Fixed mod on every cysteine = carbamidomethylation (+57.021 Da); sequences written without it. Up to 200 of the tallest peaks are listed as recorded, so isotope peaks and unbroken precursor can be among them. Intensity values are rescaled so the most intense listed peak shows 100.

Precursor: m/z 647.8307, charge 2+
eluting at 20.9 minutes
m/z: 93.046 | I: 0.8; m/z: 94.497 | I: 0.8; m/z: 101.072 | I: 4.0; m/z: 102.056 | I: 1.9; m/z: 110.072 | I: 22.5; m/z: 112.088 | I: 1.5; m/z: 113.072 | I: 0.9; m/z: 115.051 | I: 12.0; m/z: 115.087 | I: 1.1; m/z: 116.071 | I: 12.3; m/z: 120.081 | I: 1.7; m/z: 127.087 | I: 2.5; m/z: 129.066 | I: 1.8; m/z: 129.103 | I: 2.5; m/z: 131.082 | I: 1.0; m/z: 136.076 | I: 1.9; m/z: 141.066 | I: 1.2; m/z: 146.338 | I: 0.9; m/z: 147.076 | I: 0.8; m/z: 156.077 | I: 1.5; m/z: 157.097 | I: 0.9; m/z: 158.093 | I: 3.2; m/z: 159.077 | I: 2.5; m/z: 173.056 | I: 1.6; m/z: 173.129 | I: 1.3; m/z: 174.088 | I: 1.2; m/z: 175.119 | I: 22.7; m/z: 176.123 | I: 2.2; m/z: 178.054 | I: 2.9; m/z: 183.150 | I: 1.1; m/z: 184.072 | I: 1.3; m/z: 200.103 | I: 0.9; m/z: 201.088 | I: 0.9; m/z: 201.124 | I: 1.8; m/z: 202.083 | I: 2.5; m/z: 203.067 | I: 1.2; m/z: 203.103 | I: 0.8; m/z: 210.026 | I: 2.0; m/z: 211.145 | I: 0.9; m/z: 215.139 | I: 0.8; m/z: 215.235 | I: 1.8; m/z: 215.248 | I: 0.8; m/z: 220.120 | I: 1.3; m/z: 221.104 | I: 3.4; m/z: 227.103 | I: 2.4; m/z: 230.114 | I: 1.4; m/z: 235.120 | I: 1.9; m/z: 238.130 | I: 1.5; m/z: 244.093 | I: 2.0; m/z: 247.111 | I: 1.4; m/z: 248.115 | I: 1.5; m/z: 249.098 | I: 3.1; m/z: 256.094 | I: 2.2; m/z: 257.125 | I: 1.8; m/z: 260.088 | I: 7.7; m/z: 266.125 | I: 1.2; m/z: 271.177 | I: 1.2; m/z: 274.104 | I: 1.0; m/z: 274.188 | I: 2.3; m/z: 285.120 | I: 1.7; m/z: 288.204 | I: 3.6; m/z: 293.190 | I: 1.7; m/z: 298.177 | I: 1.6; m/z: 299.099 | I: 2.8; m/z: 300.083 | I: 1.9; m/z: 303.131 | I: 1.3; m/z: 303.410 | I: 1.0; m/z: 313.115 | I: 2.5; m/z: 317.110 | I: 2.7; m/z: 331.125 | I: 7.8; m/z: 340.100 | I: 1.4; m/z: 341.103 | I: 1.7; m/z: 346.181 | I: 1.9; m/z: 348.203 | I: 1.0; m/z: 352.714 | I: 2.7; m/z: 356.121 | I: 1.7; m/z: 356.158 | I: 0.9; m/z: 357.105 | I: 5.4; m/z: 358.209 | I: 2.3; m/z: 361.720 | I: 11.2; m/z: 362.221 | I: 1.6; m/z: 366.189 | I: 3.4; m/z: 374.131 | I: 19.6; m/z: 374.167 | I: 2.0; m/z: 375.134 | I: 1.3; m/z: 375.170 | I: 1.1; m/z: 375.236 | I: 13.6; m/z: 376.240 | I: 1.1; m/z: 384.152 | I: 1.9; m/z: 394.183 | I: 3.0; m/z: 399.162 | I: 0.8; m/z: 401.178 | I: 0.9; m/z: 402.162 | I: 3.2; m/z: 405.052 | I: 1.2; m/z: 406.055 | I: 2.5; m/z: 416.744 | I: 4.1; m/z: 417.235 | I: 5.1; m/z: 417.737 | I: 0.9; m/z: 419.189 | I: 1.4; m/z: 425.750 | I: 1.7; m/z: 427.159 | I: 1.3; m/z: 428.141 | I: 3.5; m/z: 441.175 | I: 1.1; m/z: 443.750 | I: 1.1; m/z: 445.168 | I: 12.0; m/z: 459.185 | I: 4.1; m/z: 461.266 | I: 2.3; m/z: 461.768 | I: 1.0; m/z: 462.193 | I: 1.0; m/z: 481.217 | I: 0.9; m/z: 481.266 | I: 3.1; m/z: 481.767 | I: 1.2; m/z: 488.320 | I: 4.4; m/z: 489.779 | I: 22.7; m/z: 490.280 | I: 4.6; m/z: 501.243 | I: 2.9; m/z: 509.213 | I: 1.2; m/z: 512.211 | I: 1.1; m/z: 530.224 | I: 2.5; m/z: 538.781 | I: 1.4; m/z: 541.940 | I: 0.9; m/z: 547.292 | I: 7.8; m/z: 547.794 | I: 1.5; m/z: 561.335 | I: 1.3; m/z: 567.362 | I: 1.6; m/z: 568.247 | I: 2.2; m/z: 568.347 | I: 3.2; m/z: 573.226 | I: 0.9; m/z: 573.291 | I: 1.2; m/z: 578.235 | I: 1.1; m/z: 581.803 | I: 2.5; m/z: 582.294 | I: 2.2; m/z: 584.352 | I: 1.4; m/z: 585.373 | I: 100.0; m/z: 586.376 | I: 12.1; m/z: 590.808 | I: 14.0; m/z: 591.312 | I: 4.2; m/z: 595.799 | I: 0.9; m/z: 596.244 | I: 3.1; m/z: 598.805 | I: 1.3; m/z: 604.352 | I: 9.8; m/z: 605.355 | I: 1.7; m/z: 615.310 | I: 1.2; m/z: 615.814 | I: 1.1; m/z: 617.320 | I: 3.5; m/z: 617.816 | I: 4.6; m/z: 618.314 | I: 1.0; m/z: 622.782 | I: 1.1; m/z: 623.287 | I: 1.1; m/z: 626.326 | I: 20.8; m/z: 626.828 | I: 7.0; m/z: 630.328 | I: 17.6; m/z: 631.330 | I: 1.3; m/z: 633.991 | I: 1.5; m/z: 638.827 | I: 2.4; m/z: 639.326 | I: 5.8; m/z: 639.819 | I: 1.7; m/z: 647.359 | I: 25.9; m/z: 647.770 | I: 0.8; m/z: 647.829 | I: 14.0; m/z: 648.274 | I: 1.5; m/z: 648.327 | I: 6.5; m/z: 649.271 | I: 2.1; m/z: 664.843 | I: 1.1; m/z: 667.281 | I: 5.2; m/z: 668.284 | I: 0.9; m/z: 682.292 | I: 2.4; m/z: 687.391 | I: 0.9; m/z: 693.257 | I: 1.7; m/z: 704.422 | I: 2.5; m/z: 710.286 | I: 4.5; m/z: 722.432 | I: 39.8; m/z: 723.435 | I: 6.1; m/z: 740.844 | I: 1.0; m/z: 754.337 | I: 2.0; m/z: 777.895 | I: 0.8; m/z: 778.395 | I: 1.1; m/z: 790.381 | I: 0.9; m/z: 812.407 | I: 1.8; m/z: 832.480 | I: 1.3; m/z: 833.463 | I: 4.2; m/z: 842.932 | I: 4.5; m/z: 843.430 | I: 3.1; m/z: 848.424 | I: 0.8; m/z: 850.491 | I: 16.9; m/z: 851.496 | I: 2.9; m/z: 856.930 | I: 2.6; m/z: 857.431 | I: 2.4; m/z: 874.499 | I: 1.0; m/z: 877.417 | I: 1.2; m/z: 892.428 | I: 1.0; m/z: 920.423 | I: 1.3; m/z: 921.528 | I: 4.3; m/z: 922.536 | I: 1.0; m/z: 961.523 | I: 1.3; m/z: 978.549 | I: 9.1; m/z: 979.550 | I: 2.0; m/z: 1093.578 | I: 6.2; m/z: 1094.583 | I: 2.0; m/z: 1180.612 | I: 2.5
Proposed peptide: [Carbamyl]-ASDGAQHPISLR [probable]
Modifications: carbamylation on the N-terminus
Elemental formula: C53H87N19O19
Monoisotopic mass: 1293.6426 Da
Error: +3.3 ppm
Cleavages seen: 11 of 11
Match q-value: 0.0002
Species: Candidatus Nitrospira
Labelled peaks: 175.12 [y1], 288.20 [y2], 375.24 [y3], 488.32 [y4], 585.37 [y5], 722.43 [y6], 361.72 [y6 2+], 850.49 [y7], 425.75 [y7 2+], 921.53 [y8], 461.27 [y8 2+], 978.55 [y9], 489.78 [y9 2+], 1093.58 [y10], 547.29 [y10 2+], 1180.61 [y11], 590.81 [y11 2+], 115.05 [b1], 202.08 [b2], 317.11 [b3], 374.13 [b4], 445.17 [b5], 573.23 [b6], 710.29 [b7], 920.42 [b9], 158.09 [y1-NH3], 271.18 [y2-NH3], 358.21 [y3-NH3], 567.36 [y5-H2O], 568.35 [y5-NH3], 704.42 [y6-H2O], 352.71 [y6-H2O 2+], 832.48 [y7-H2O], 833.46 [y7-NH3], 416.74 [y7-H2O 2+], 417.24 [y7-NH3 2+], 961.52 [y9-NH3], 481.27 [y9-NH3 2+], 538.78 [y10-NH3 2+], 581.80 [y11-H2O 2+], 582.29 [y11-NH3 2+], 184.07 [b2-H2O], 299.10 [b3-H2O], 356.12 [b4-H2O], 427.16 [b5-H2O], 693.26 [b7-NH3], 174.09 [a2], 682.29 [a7], 892.43 [a9], 638.83 [parent-H2O 2+], 647.83 [parent 2+], 129.07 [int(GA)], 173.06 [int(DG)], 173.13 [int(IS-CO)], 183.15 [int(PI-CO)], 200.10 [int(AQ)], 201.12 [int(IS)], 203.07 [int(SD)], 211.15 [int(PI)], 235.12 [int(HP)], 238.13 [int(QH-CO)], 244.09 [int(DGA)], 257.13 [int(GAQ)], 260.09 [int(SDG)], 266.13 [int(QH)], 298.18 [int(PIS)], 331.13 [int(SDGA)], 348.20 [int(HPI)], 394.18 [int(GAQH)], 101.07 [immonium Q], 110.07 [immonium H], 112.09 [immonium R-NH3], 176.12 [y1 iso1], 362.22 [y6 2+ iso1], 375.13 [b4 iso1], 376.24 [y3 iso1], 417.74 [y7-NH3 2+ iso1], 461.77 [y8 2+ iso1], 481.77 [y9-NH3 2+ iso1], 490.28 [y9 2+ iso1], 547.79 [y10 2+ iso1], 586.38 [y5 iso1], 591.31 [y11 2+ iso1], 648.33 [parent 2+ iso1], 723.44 [y6 iso1], 851.50 [y7 iso1], 922.54 [y8 iso1], 979.55 [y9 iso1], 1094.58 [y10 iso1]

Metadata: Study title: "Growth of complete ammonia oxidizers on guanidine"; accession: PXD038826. The sample was sourced from Candidatus Nitrospira inopinata. Proteolytic enzyme: trypsin. Mass spectrometer Q Exactive HF, fragmentation HCD.